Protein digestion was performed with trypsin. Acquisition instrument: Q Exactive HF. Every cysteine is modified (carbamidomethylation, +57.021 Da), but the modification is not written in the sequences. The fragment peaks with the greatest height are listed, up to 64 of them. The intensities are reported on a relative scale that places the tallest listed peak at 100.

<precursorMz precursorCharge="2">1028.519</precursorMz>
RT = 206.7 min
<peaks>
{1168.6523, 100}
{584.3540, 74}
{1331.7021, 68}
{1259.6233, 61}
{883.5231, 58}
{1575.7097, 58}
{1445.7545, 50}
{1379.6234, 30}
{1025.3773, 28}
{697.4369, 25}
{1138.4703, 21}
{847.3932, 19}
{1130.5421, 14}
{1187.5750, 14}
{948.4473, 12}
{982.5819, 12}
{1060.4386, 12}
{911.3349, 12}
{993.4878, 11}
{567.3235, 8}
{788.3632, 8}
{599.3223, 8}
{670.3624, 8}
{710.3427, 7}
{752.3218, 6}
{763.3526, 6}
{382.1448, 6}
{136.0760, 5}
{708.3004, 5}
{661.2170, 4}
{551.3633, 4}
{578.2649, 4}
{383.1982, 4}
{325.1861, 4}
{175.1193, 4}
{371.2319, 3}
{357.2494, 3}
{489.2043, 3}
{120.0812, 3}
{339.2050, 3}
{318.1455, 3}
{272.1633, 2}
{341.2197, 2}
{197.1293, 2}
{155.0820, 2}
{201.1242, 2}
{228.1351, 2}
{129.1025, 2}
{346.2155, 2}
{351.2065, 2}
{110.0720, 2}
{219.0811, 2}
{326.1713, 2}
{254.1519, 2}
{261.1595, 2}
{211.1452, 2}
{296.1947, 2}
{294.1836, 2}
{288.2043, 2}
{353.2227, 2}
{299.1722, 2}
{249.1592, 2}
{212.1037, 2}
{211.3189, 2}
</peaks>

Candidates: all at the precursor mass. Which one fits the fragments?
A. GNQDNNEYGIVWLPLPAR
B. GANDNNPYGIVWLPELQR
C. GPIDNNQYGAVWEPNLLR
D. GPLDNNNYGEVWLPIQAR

D

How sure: confident, 99%
Assignments: 136.0760 is Imm-Y | 155.0820 is b2 | 175.1193 is y1 | 211.1452 is internal PL | 326.1713 is internal PLD | 339.2050 is internal PIQ | 383.1982 is b4 | 567.3235 is y5-NH3 | 584.3540 is y5 | 697.4369 is y6 | 708.3004 is b7-NH3 | 883.5231 is y7 | 982.5819 is y8 | 1168.6523 is y10 | 1331.7021 is y11 | 1445.7545 is y12